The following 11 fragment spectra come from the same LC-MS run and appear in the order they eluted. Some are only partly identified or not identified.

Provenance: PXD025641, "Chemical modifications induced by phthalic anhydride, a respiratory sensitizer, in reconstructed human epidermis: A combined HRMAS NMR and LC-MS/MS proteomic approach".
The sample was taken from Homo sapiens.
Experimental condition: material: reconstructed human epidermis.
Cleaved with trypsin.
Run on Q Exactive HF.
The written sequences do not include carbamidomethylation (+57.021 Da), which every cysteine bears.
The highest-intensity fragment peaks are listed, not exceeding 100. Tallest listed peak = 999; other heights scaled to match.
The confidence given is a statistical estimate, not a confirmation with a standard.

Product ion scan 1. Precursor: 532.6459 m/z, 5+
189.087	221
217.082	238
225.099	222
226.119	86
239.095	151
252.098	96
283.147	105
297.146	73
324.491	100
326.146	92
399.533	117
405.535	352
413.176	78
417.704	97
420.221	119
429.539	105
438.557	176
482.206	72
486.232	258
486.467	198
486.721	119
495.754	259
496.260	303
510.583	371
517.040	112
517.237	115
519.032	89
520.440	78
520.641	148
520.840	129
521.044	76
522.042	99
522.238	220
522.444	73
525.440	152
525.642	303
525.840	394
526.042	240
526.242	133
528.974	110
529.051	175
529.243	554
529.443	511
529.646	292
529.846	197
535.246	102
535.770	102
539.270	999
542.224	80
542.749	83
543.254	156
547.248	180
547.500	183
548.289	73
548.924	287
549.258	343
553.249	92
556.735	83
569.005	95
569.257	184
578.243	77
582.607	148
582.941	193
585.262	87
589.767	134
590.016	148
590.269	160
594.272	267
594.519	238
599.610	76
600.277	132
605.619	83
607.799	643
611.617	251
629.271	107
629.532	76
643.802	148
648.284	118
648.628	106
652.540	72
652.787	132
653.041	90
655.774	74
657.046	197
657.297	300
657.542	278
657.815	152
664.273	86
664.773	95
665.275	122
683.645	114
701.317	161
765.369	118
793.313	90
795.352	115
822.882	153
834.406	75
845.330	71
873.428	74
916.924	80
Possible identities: {"Q[+0.9840]RTSHSESTDSEVHSGGSHRPHSR": "about even, 45%", "QRTSHSESTDSEVHSGGSHRPHSR via the M+1 peak": "less likely, 35%"}
Interpreted peaks for the leading candidate:
* 297.146 = b(5)-H2O++
* 326.146 = int TSH
* 405.535 = y(11)+++
* 413.176 = int TSHS
* 438.557 = y(12)+++
* 495.754 = y(9)++
* 496.260 = y(4)
* 510.583 = y(14)+++
* 529.243 = prec-NH3^5
* 529.443 = prec-NH3^5 13C
* 529.646 = prec-NH3^5 13C2
* 529.846 = prec-NH3^5 13C3
* 539.270 = y(10)++
* 548.924 = y(15)+++
* 549.258 = y(15)+++ 13C
* 556.735 = b(10)-H2O++
* 582.607 = y(16)+++
* 582.941 = y(16)+++ 13C
* 607.799 = y(11)++
* 611.617 = y(17)+++
* 664.773 = b(12)-H2O++
* 665.275 = b(12)-H2O++ 13C
* 683.645 = y(19)+++
* 765.369 = y(14)++
* 822.882 = y(15)++
* 916.924 = y(17)++

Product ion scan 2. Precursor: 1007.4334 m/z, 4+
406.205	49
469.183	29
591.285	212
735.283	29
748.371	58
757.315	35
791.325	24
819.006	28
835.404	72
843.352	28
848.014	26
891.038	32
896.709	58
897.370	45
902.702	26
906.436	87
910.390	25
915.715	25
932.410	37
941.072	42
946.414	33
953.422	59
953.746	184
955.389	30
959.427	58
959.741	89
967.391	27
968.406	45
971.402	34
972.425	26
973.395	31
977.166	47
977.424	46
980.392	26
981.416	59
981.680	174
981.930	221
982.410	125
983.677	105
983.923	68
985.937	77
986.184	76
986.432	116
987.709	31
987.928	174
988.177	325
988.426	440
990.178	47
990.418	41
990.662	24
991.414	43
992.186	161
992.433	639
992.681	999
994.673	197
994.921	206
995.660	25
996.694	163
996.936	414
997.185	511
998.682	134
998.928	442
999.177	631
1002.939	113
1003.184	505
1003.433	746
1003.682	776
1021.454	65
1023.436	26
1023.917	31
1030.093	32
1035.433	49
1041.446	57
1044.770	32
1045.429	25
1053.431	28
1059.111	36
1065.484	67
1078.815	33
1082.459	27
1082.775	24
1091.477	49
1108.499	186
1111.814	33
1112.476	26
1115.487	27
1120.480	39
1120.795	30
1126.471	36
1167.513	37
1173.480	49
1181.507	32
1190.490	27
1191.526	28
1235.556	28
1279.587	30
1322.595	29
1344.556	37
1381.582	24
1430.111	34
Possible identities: {"QGYHHEHSVDSSGHSGSHHSHTTSQGRSDASRGQ[+0.9840]SGSR via the M+1 peak": "about even, 55%"}
Interpreted peaks:
* 406.205 = y(4)
* 469.183 = b(4)-NH3
* 735.283 = b(6)-NH3
* 748.371 = y(7)
* 835.404 = y(8)
* 843.352 = b(16)-NH3++
* 906.436 = y(9)
* 955.389 = b(18)-NH3++
* 1002.939 = prec-NH3++++
* 1003.184 = prec-NH3++++ 13C
* 1003.433 = prec-NH3++++ 13C2
* 1003.682 = prec-NH3++++ 13C3
* 1021.454 = y(10)
* 1023.436 = b(19)-H2O++
* 1023.917 = b(19)-NH3++
* 1091.477 = y(11)-NH3
* 1108.499 = y(11)
* 1173.480 = b(10)-NH3
* 1190.490 = b(10)
* 1322.595 = y(26)-H2O++
* 1344.556 = b(25)-NH3++
* 1381.582 = b(26)++

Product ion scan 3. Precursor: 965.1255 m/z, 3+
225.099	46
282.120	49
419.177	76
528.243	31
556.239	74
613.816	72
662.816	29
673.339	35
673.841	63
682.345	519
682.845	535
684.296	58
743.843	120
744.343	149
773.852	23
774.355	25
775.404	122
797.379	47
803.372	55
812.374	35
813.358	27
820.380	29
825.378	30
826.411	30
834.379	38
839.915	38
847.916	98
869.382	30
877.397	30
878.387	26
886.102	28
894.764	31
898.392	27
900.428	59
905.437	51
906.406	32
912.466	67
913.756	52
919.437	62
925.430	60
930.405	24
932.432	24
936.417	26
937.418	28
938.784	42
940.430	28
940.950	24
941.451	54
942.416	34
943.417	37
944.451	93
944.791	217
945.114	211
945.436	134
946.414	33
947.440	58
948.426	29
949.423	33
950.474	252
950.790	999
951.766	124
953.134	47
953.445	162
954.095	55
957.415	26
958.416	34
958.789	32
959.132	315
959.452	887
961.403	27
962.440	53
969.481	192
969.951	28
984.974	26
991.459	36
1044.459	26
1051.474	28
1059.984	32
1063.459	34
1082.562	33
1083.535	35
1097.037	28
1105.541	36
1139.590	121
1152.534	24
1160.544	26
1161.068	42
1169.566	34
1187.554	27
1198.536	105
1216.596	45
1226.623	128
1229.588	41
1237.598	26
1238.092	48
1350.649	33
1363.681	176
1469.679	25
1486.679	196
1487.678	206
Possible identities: {"HGSHHQLQ[+0.9840]SADSSRHSGIGHGQASSAVR via the M+1 peak": "more likely than not, 75%", "HGSHHQLQSADSSRHSGIGHGQASSAVR via the M+2 peak": "less likely, 15%"}
From protein: Filaggrin (FLG, P20930)
Location: 2005-2032
Organism: Homo sapiens
Interpreted peaks for the leading candidate:
* 282.120 = b(3)
* 419.177 = b(4)
* 528.243 = a(5)
* 556.239 = b(5)
* 613.816 = y(13)++
* 673.339 = y(14)-H2O++
* 673.841 = y(14)-H2O++ 13C
* 682.345 = y(14)++
* 682.845 = y(14)++ 13C
* 684.296 = b(6)
* 775.404 = y(8)
* 797.379 = b(7)
* 877.397 = b(16)++
* 912.466 = y(9)
* 953.445 = b(18)-H2O++
* 958.789 = prec-H2O+++
* 959.132 = prec-H2O+++ 13C
* 962.440 = b(18)++
* 969.481 = y(10)
* 1082.562 = y(11)
* 1139.590 = y(12)
* 1160.544 = y(23)-NH3++
* 1226.623 = y(13)
* 1237.598 = y(24)++
* 1238.092 = y(24)++ 13C
* 1363.681 = y(14)

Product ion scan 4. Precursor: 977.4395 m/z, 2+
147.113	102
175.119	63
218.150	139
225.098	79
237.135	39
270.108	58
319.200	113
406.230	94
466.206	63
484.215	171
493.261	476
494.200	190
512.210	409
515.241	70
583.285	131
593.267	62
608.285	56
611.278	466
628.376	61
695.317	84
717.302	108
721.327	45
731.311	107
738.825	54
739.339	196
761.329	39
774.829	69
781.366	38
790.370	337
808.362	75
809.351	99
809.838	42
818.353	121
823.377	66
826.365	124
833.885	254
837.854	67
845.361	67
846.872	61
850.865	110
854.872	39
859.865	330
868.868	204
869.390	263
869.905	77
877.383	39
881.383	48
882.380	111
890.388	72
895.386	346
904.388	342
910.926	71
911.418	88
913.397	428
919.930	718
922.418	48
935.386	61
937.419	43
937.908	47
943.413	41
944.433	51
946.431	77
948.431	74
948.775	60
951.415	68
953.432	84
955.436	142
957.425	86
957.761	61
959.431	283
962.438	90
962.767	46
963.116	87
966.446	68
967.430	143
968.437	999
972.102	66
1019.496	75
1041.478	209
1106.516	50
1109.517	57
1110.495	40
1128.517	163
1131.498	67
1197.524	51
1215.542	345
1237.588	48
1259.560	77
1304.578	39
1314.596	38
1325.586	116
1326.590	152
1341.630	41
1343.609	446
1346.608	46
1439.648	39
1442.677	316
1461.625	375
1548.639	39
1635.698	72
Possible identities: {"DTASHVQSSPVQSDSSTAK with a sodium ion in place of a proton (+21.982 Da) (unlocalised)": "highly likely, 90%"}
From protein: Filaggrin (FLG, P20930)
Location: 3908-3926
Organism: Homo sapiens
Interpreted peaks:
* 147.113 = y(1)
* 218.150 = y(2)
* 225.098 = int SH
* 237.135 = int HV
* 270.108 = b(3)-H2O
* 319.200 = y(3)
* 406.230 = y(4)
* 484.215 = a(5)
* 493.261 = y(5)
* 494.200 = b(5)-H2O
* 512.210 = b(5)
* 583.285 = a(6)
* 593.267 = b(6)-H2O
* 608.285 = y(12)++
* 611.278 = b(6)
* 717.302 = y(7)
* 721.327 = b(7)-H2O
* 731.311 = b(14)++
* 739.339 = b(7)
* 774.829 = b(15)++
* 781.366 = y(15)-H2O++
* 790.370 = y(15)++
* 808.362 = b(8)-H2O
* 809.351 = b(8)-NH3
* 809.838 = b(16)-NH3++
* 818.353 = b(16)++
* 826.365 = b(8)
* 833.885 = y(16)++
* 845.361 = y(8)
* 859.865 = b(17)-H2O++
* 868.868 = b(17)++
* 895.386 = b(9)-H2O
* 904.388 = b(18)++
* 910.926 = y(18)-H2O++
* 911.418 = y(18)-NH3++
* 913.397 = b(9)
* 919.930 = y(18)++
* 944.433 = y(9)
* 968.437 = prec-H2O++
* 1041.478 = y(10)
* 1109.517 = b(11)
* 1110.495 = y(11)-H2O
* 1128.517 = y(11)
* 1197.524 = y(12)-H2O
* 1215.542 = y(12)
* 1237.588 = b(12)
* 1325.586 = y(13)-H2O
* 1326.590 = y(13)-NH3
* 1343.609 = y(13)
* 1442.677 = y(14)
* 1461.625 = b(14)
* 1548.639 = b(15)
* 1635.698 = b(16)

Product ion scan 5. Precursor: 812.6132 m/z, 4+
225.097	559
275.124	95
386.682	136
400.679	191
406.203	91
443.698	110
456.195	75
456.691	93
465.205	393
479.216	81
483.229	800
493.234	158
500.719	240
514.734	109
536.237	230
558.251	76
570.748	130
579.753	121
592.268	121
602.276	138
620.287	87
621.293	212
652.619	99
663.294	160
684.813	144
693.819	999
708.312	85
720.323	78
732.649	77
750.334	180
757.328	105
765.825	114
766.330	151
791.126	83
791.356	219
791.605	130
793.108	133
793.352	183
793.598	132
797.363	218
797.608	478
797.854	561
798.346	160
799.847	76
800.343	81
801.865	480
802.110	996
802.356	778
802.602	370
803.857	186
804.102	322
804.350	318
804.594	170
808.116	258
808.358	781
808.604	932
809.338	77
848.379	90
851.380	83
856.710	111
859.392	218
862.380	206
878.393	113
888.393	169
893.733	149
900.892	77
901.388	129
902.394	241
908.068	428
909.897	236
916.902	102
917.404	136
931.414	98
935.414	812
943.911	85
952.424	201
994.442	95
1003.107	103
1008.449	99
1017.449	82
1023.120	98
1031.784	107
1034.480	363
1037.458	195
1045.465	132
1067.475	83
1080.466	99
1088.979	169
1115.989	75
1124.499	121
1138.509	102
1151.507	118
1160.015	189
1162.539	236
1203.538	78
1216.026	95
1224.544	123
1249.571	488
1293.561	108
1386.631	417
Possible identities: {"HSGSRHHEAASWADSSRHSQ[+0.9840]VGQEQSSGSR via the M+1 peak": "highly likely, 90%"}
Chemical formula: C129H196N50O50
Calculated monoisotopic mass: 3245.4331 Da
Backbone bonds with an ion: 18 of 29
From protein: Filaggrin (FLG, P20930)
Location: 1232-1261
Organism: Homo sapiens
Interpreted peaks:
* 225.097 = b(2)
* 406.203 = y(4)
* 456.195 = b(8)-NH3++
* 493.234 = y(5)
* 570.748 = b(11)-NH3++
* 621.293 = y(6)
* 663.294 = b(12)-H2O++
* 750.334 = y(7)
* 799.847 = b(15)-H2O++
* 800.343 = b(15)-H2O++ 13C
* 859.392 = y(16)++
* 862.380 = y(24)+++
* 878.393 = y(8)
* 908.068 = y(25)+++
* 916.902 = y(17)++
* 917.404 = y(9)-H2O
* 935.414 = y(9)
* 943.911 = y(18)-NH3++
* 952.424 = y(18)++
* 1017.449 = y(10)-NH3
* 1034.480 = y(10)
* 1045.465 = y(19)++
* 1080.466 = y(20)-NH3++
* 1088.979 = y(20)++
* 1115.989 = y(21)-NH3++
* 1124.499 = y(21)++
* 1151.507 = y(22)-NH3++
* 1160.015 = y(22)++
* 1216.026 = y(23)-NH3++
* 1224.544 = y(23)++

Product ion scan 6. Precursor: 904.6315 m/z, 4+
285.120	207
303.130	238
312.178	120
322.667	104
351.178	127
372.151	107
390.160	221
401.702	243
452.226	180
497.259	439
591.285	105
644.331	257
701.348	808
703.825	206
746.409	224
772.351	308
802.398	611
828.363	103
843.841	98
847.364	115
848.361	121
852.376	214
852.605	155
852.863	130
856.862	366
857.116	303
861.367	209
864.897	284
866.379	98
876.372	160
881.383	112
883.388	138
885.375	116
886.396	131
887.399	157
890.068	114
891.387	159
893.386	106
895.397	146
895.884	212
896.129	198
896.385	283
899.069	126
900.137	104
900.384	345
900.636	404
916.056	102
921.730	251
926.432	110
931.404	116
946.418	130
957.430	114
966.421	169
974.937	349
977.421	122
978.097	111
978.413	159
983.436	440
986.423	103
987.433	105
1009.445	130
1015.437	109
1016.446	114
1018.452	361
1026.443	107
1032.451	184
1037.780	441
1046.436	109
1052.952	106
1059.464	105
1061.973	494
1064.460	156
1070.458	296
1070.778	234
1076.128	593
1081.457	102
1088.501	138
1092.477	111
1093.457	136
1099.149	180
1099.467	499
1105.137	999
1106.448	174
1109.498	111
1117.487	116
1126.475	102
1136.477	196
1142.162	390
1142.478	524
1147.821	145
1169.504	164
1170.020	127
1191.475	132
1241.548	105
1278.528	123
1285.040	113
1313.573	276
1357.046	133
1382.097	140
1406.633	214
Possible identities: {"SSQSN[+0.9840]YGQHGSGSSQSSGYGQHGSSSGQTTGFGQHR": "more likely than not, 70%", "SSQSNYGQ[+0.9840]HGSGSSQSSGYGQHGSSSGQTTGFGQHR": "less likely, 15%", "SSQSNYGQHGSGSSQSSGYGQHGSSSGQTTGFGQHR via the M+1 peak": "less likely, 10%"}
From protein: Filaggrin-2 (FLG2, Q5D862)
Location: 994-1029
Organism: Homo sapiens
Interpreted peaks for the leading candidate:
* 285.120 = b(3)-H2O
* 303.130 = b(3)
* 312.178 = y(2)
* 322.667 = y(5)++
* 351.178 = y(6)++
* 372.151 = b(4)-H2O
* 390.160 = b(4)
* 401.702 = y(7)++
* 452.226 = y(8)++
* 497.259 = y(4)
* 644.331 = y(5)
* 701.348 = y(6)
* 703.825 = y(14)++
* 772.351 = y(15)++
* 802.398 = y(7)
* 864.897 = y(17)++
* 900.137 = prec-H2O++++
* 900.384 = prec-NH3++++
* 900.636 = prec-NH3++++ 13C
* 921.730 = y(28)+++
* 946.418 = y(18)++
* 966.421 = y(19)-NH3++
* 974.937 = y(19)++
* 983.436 = y(30)+++
* 1009.445 = y(20)-H2O++
* 1018.452 = y(20)++
* 1037.780 = y(31)+++
* 1052.952 = y(21)-H2O++
* 1061.973 = y(21)++
* 1076.128 = y(32)+++
* 1105.137 = y(33)+++
* 1117.487 = y(22)-NH3++
* 1147.821 = b(35)+++
* 1169.504 = y(23)++
* 1191.475 = b(12)
* 1241.548 = y(25)++
* 1285.040 = y(26)++
* 1313.573 = y(27)++
* 1357.046 = b(28)++
* 1382.097 = y(28)++
* 1406.633 = y(14)

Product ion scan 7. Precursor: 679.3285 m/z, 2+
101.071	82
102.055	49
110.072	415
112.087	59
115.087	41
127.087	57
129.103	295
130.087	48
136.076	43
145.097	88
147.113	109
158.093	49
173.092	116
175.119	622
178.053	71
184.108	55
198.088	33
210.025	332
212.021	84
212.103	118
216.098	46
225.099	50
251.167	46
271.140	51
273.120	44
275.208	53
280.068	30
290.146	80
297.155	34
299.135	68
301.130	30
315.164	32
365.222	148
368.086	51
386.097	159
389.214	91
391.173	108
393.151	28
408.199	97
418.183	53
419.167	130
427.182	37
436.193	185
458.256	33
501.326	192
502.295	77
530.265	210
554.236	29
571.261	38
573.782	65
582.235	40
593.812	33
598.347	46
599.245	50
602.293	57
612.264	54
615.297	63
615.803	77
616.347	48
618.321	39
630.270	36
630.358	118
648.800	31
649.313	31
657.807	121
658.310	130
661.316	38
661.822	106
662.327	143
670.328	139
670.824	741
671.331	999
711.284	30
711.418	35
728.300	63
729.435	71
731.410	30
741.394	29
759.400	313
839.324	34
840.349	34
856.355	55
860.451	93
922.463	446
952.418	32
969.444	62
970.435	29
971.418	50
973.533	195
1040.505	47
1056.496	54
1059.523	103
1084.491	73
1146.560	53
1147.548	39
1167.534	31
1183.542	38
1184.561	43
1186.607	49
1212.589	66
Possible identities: {"[+26.0157]-QGSHYEQLVDR": "more likely than not, 75%"}
Interpreted peaks:
* 101.071 = immonium Q
* 102.055 = immonium E
* 110.072 = immonium H
* 112.087 = immonium R-NH3
* 127.087 = a(1)
* 136.076 = immonium Y
* 158.093 = y(1)-NH3
* 175.119 = y(1)
* 184.108 = a(2)
* 212.103 = b(2)
* 225.099 = int SH
* 271.140 = a(3)
* 273.120 = y(2)-NH3
* 290.146 = y(2)
* 299.135 = b(3)
* 301.130 = int HY
* 389.214 = y(3)
* 408.199 = a(4)
* 418.183 = b(4)-H2O
* 419.167 = b(4)-NH3
* 436.193 = b(4)
* 502.295 = y(4)
* 530.265 = y(8)++
* 573.782 = y(9)++
* 582.235 = b(5)-NH3
* 602.293 = y(10)++
* 630.358 = y(5)
* 670.328 = prec-H2O++
* 728.300 = b(6)
* 741.394 = y(6)-H2O
* 759.400 = y(6)
* 856.355 = b(7)
* 922.463 = y(7)
* 952.418 = b(8)-NH3
* 969.444 = b(8)
* 1059.523 = y(8)
* 1146.560 = y(9)
* 1183.542 = b(10)

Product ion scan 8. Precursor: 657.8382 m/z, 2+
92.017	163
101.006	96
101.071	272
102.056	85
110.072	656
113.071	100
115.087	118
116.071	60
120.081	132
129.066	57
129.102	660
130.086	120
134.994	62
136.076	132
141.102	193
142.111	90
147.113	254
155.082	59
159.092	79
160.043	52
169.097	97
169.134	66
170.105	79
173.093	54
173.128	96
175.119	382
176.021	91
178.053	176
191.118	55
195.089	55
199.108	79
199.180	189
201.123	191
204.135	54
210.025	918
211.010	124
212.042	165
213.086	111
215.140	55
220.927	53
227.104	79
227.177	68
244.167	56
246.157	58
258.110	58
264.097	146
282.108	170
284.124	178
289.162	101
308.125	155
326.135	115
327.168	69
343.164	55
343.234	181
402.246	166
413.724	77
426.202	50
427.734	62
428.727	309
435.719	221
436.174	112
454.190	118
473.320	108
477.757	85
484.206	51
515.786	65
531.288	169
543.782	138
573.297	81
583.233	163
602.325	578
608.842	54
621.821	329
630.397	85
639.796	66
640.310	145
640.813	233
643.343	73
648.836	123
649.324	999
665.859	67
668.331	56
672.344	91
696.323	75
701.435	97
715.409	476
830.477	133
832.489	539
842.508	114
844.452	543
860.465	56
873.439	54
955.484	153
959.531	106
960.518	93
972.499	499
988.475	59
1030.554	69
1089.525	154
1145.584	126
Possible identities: {"APDAEELDKVAR via the M+1 peak": "highly likely, 90%"}
Chemical formula: C55H92N16O21
Calculated monoisotopic mass: 1312.6623 Da
Backbone bonds with an ion: 9 of 11
From protein: Carboxypeptidase A4 (CPA4, Q9UI42)
Location: 325-336
Organism: Homo sapiens
Interpreted peaks:
* 102.056 = immonium E
* 141.102 = a(2)
* 169.097 = b(2)
* 175.119 = y(1)
* 246.157 = y(2)
* 284.124 = b(3)
* 473.320 = y(4)
* 484.206 = b(5)
* 515.786 = y(9)++
* 573.297 = y(10)++
* 621.821 = y(11)++
* 648.836 = prec-NH3++
* 701.435 = y(6)
* 830.477 = y(7)
* 959.531 = y(8)
* 1030.554 = y(9)
* 1145.584 = y(10)

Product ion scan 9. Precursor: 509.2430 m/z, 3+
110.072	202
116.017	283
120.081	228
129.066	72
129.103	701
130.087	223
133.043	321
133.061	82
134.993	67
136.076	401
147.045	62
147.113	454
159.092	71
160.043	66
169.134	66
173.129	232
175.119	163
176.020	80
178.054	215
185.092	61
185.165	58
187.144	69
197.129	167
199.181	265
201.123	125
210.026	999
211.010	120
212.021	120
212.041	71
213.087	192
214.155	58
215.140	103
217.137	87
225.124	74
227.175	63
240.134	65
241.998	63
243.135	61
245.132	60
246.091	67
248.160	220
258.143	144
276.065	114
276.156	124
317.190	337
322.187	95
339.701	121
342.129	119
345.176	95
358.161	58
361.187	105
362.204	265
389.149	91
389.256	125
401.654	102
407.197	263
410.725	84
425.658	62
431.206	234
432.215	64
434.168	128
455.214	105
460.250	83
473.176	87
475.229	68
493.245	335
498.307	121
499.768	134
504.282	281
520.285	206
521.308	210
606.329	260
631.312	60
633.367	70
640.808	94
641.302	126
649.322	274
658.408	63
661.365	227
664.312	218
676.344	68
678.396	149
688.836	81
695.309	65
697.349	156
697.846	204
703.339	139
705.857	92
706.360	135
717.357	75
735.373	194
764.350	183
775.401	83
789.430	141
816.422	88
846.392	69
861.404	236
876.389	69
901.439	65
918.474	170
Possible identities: {"KFLDCPDELMEK via the M+1 peak": "almost certain, 99%"}
Chemical formula: C66H105N15O22S2
Calculated monoisotopic mass: 1523.7000 Da
Backbone bonds with an ion: 9 of 11
From protein: Epidermal retinol dehydrogenase 2 (SDR16C5, Q8N3Y7)
Location: 133-144
Organism: Homo sapiens
Interpreted peaks:
* 120.081 = immonium F
* 129.103 = y(1)-H2O
* 130.087 = y(1)-NH3
* 133.043 = immonium C(cam)
* 147.113 = y(1)
* 258.143 = y(2)-H2O
* 276.156 = y(2)
* 342.129 = int PDE
* 358.161 = int DEL
* 389.149 = int LDC
* 389.256 = b(3)
* 407.197 = y(3)
* 431.206 = y(7)++
* 455.214 = int PDEL
* 504.282 = b(4)
* 520.285 = y(4)
* 631.312 = y(5)-H2O
* 649.322 = y(5)
* 664.312 = b(5)
* 764.350 = y(6)
* 861.404 = y(7)
* 876.389 = b(7)

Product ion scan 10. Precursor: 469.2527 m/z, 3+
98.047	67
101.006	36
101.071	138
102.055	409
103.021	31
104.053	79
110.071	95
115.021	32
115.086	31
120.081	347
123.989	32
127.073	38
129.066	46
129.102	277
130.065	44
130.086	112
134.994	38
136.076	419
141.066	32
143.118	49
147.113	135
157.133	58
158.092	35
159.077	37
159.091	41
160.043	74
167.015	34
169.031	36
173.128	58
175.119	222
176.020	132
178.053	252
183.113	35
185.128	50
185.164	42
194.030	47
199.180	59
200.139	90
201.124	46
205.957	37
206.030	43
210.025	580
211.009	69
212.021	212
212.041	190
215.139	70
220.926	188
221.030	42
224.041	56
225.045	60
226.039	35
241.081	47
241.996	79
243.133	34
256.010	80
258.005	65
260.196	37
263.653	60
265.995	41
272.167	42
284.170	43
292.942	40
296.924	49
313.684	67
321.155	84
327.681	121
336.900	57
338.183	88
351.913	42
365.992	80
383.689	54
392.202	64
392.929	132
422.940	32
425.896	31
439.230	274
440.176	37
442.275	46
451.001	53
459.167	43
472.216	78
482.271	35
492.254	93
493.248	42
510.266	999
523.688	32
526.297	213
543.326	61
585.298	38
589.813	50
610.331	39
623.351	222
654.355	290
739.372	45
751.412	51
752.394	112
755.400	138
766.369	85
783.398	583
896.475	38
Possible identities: {"[+26.0157]-TRLEQEIATYR": "more likely than not, 75%"}
Interpreted peaks:
* 101.071 = immonium Q
* 102.055 = immonium E
* 136.076 = immonium Y
* 158.092 = y(1)-NH3
* 175.119 = y(1)
* 263.653 = b(4)++
* 284.170 = b(2)
* 321.155 = y(2)-NH3
* 327.681 = b(5)++
* 338.183 = y(2)
* 383.689 = b(6)-NH3++
* 392.202 = b(6)++
* 439.230 = y(3)
* 492.254 = y(4)-H2O
* 510.266 = y(4)
* 526.297 = b(4)
* 623.351 = y(5)
* 654.355 = b(5)
* 752.394 = y(6)
* 755.400 = a(6)
* 766.369 = b(6)-NH3
* 783.398 = b(6)
* 896.475 = b(7)

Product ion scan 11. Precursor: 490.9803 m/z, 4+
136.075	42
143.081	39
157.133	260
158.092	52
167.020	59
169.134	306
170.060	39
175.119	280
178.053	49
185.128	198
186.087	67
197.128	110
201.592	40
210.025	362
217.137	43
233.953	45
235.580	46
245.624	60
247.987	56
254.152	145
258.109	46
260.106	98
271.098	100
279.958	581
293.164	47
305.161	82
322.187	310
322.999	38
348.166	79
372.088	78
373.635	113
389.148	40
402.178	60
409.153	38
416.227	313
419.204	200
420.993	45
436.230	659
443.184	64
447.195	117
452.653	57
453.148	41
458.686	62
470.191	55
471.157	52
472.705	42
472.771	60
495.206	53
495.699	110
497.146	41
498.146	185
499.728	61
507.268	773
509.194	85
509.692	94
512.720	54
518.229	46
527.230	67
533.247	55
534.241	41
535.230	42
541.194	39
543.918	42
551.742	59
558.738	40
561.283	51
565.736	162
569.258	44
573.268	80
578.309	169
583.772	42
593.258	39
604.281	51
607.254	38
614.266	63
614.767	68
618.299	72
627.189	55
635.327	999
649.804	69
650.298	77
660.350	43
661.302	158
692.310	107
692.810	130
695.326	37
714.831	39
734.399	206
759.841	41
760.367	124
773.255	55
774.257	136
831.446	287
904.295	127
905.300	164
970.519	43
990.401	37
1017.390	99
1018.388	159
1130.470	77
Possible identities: {"LAMQEFMILPVGAANFR + an iron(III) ion in place of three protons (+52.911 Da) (site open)": "highly likely, 90%"}
From protein: Alpha-enolase (ENO1, P06733)
Location: 163-179
Organism: Homo sapiens
Interpreted peaks:
* 143.081 = int AA
* 157.133 = a(2)
* 158.092 = y(1)-NH3
* 169.134 = int PV-CO
* 175.119 = y(1)
* 185.128 = b(2)
* 186.087 = int AN
* 197.128 = int PV
* 245.624 = y(4)-NH3++
* 254.152 = int PVG
* 260.106 = int MQ
* 305.161 = y(2)-NH3
* 322.187 = y(2)
* 416.227 = y(8)++
* 419.204 = y(3)-NH3
* 436.230 = y(3)
* 472.771 = y(9)++
* 507.268 = y(4)
* 561.283 = y(5)-NH3
* 578.309 = y(5)
* 618.299 = y(6)-NH3
* 635.327 = y(6)
* 734.399 = y(7)
* 773.255 = b(6)
* 831.446 = y(8)
* 904.295 = b(7)
* 1017.390 = b(8)
* 1130.470 = b(9)